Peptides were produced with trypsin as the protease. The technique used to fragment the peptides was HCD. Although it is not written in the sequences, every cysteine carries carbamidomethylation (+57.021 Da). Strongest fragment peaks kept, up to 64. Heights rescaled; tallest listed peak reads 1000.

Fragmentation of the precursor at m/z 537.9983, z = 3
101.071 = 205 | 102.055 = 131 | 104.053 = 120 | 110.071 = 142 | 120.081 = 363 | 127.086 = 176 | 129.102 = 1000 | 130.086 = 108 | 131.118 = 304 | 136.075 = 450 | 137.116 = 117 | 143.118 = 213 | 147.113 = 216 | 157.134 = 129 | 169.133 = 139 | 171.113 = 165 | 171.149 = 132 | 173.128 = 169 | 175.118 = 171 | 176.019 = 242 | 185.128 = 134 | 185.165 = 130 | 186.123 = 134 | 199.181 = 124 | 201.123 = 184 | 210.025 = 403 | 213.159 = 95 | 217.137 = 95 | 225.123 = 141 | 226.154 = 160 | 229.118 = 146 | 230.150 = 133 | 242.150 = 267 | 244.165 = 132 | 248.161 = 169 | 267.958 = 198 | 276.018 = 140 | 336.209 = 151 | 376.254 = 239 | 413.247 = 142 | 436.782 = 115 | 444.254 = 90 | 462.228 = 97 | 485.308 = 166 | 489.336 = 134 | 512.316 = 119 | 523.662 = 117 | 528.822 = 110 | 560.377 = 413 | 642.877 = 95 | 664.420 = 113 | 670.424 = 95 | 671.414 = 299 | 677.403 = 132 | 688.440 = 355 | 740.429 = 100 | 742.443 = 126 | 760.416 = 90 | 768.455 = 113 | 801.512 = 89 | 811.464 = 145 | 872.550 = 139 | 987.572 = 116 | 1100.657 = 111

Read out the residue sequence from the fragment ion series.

The neutral mass of the precursor (m/z 537.9983, 3+) is 1610.973 Da.

y series from the C-terminal end, starting value H2O + H+ (19.018):
y1 147.113: +128.095 = K
y2 248.161: +101.048 = T
y3 376.254: +128.093 = K
y4 489.336: +113.082 = L/I
y5 560.377: +71.041 = A
y6 688.440: +128.063 = Q
y7 801.512: +113.072 = L/I
y8 872.550: +71.038 = A
y9 987.572: +115.022 = D
y10 1100.657: +113.085 = L/I
From the end of the y ladder to the whole peptide (MH+): 511.32 = residues left unassigned

b series, N-terminal residue first, counted from a proton (1.007):
b 413.247: +412.240 = residues left unassigned
b 512.316: +99.069 = V
b 740.429: +228.113 = a mass that would fit D + L/I, or E + V, or M + P
b 811.464: +71.035 = A

That gives [gap 412.240]VLDALQALKTK; these steps do not settle the rest. Mass does not tell L from I, so L stands for either.

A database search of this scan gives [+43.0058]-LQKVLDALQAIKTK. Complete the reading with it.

412.240: [+43.0058]-LQK, 412.243 by calculation
Peptide mass: 1610.972 Da (calculated).

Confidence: 99%
Marked peaks:
imm(Q): 101.071
a1: 129.102
y1-NH3: 130.086
y1: 147.113
y2-H2O: 230.150
y2: 248.161
y6-NH3++: 336.209
y3: 376.254
b3: 413.247
y8++: 436.782
y4: 489.336
b4: 512.316
y5: 560.377
y12++: 664.420
y6-H2O: 670.424
y6-NH3: 671.414
y6: 688.440
b6: 740.429
y7: 801.512
b7: 811.464
y8: 872.550
y9: 987.572
y10: 1100.657